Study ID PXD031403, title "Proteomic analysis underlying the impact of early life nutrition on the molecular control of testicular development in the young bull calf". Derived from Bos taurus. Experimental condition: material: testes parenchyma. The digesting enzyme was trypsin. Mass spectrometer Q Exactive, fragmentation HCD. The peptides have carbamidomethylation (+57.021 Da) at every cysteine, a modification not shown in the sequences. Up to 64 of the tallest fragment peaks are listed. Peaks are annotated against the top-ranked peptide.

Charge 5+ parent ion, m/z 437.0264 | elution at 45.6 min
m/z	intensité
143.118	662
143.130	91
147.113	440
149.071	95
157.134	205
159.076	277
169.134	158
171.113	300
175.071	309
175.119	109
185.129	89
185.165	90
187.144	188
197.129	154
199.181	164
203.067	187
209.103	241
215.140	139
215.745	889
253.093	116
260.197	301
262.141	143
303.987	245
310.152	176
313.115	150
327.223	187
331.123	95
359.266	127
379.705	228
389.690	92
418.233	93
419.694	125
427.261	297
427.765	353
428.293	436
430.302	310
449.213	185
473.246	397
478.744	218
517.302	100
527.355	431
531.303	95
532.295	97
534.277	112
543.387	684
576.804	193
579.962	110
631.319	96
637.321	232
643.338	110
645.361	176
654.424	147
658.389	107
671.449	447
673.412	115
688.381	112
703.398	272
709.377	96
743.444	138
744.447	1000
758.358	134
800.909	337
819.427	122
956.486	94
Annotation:
y1+: 147.113
y5+: 688.381
y6+: 819.427
y7+: 956.486
y7++: 478.744
y9++: 576.804
y13++: 800.909
y13+++: 534.277
y14+++: 579.962
y16+++: 637.321
b2+: 159.076
Leading candidate: SALTAHPVHDPVHMYQLHK [0.99]
Cleavages seen: 9 of 18
Measured neutral mass: 2180.096 Da